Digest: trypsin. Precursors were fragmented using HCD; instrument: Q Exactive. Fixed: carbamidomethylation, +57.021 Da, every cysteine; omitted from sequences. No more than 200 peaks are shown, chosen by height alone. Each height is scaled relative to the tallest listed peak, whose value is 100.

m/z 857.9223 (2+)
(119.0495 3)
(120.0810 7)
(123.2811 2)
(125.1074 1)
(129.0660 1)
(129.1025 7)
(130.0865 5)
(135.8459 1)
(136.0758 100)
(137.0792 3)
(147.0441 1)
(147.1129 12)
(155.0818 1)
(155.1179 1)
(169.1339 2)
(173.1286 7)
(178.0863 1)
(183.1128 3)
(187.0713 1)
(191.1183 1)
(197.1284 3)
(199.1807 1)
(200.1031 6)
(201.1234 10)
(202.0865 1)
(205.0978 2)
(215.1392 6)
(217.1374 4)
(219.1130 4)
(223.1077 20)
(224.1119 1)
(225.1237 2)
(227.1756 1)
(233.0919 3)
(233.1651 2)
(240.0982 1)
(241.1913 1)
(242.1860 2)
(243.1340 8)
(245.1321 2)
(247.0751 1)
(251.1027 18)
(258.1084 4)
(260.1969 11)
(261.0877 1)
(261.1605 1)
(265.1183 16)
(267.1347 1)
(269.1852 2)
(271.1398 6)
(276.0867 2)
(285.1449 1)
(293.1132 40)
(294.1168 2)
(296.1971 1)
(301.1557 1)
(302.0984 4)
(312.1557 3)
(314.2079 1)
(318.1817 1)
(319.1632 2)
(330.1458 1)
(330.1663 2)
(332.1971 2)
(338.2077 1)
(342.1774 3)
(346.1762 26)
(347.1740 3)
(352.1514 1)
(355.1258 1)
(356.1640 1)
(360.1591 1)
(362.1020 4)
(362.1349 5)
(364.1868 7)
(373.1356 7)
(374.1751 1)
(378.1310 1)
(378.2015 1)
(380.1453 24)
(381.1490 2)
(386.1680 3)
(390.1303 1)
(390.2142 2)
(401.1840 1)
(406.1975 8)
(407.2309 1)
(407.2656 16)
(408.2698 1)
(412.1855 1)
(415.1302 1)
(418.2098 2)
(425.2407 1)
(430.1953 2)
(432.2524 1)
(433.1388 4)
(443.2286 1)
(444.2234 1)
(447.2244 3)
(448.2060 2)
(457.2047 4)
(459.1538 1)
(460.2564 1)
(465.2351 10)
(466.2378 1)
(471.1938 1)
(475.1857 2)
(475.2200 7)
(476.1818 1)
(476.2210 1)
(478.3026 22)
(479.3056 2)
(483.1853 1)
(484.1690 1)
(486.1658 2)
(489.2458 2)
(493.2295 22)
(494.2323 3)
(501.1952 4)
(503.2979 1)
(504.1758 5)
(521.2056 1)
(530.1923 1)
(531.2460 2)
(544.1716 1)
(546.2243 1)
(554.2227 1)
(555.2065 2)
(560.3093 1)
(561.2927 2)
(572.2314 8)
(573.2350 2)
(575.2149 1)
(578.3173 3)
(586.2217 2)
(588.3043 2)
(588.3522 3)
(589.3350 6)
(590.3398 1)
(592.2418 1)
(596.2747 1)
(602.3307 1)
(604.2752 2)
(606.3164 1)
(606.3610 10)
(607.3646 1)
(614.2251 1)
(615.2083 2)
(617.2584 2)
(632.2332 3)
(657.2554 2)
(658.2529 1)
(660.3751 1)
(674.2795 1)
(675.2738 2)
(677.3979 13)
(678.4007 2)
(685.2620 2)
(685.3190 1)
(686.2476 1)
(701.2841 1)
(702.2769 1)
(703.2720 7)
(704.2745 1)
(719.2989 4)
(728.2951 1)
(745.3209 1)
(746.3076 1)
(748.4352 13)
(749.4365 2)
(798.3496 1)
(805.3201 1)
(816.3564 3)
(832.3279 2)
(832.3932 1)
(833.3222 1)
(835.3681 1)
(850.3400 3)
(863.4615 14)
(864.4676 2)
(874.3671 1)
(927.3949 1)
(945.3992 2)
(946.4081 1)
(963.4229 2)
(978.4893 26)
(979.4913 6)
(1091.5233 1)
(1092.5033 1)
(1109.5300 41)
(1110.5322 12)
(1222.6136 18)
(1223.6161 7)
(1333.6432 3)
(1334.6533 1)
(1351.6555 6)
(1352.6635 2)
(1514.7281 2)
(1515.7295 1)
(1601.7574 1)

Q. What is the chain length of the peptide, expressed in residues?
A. Residues: 15.

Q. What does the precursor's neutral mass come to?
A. That works out to 1713.830 Da: (m/z − 1.00728) × 2.

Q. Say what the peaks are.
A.
m/z 147.1129: y1 +K
m/z 260.1969: y2 +L
m/z 407.2656: y3 +F
m/z 478.3026: y4 +A
m/z 606.3610: y5 +Q
m/z 677.3979: y6 +A
m/z 748.4352: y7 +A
m/z 863.4615: y8 +D
m/z 978.4893: y9 +D
m/z 1109.5300: y10 +M
m/z 1222.6136: y11 +I
m/z 1351.6555: y12 +E
m/z 1514.7281: y13 +Y
m/z 1601.7574: y14 +S
m/z 201.1234: b2 +LS
m/z 364.1868: b3 +Y
m/z 493.2295: b4 +E
m/z 606.3164: b5 +I
m/z 129.1025: y1-H2O
m/z 130.0865: y1-NH3
m/z 242.1860: y2-H2O
m/z 589.3350: y5-NH3
m/z 660.3751: y6-NH3
m/z 1091.5233: y10-H2O
m/z 1092.5033: y10-NH3
m/z 1333.6432: y12-H2O
m/z 183.1128: b2-H2O
m/z 346.1762: b3-H2O
m/z 475.2200: b4-H2O
m/z 588.3043: b5-H2O
m/z 173.1286: a2
m/z 465.2351: a4
m/z 578.3173: a5
m/z 187.0713: int DA
m/z 191.1183: int AF-CO
m/z 200.1031: int AQ
m/z 215.1392: int EI-CO
m/z 217.1374: int IM-CO
m/z 219.1130: int AF
m/z 223.1077: int SY-CO
m/z 225.1237: int EI-H2O
m/z 233.0919: int SY-H2O
m/z 233.1651: int FL-CO
m/z 243.1340: int EI
m/z 245.1321: int IM
m/z 247.0751: int MD
m/z 251.1027: int SY
m/z 258.1084: int DAA
m/z 261.1605: int FL
m/z 265.1183: int YE-CO
m/z 271.1398: int AAQ
m/z 293.1132: int YE
m/z 302.0984: int DDA
m/z 332.1971: int AFL
m/z 342.1774: int AAQA
m/z 347.1740: int QAF
m/z 356.1640: int EIM-H2O
m/z 360.1591: int IMD
m/z 362.1020: int MDD
m/z 362.1349: int SYE-H2O
m/z 373.1356: int DDAA
m/z 374.1751: int EIM
m/z 380.1453: int SYE
m/z 386.1680: int DAAQ
m/z 406.1975: int YEI
m/z 418.2098: int AQAF
m/z 433.1388: int MDDA
m/z 460.2564: int QAFL
m/z 475.1857: int IMDD
m/z 120.0810: immonium F
m/z 136.0758: immonium Y
m/z 137.0792: immonium Y+i
m/z 224.1119: int SY-CO+i
m/z 294.1168: int YE+i
m/z 381.1490: int SYE+i
m/z 408.2698: y3+i
m/z 466.2378: a4+i
m/z 476.2210: b4-H2O+i
m/z 479.3056: y4+i
m/z 494.2323: b4+i
m/z 590.3398: y5-NH3+i
m/z 607.3646: y5+i
m/z 678.4007: y6+i
m/z 749.4365: y7+i
m/z 864.4676: y8+i
m/z 979.4913: y9+i
m/z 1110.5322: y10+i
m/z 1223.6161: y11+i
m/z 1334.6533: y12-H2O+i
m/z 1352.6635: y12+i
m/z 1515.7295: y13+i

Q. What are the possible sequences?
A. LSYEIMDDAAQAFLK [0.99]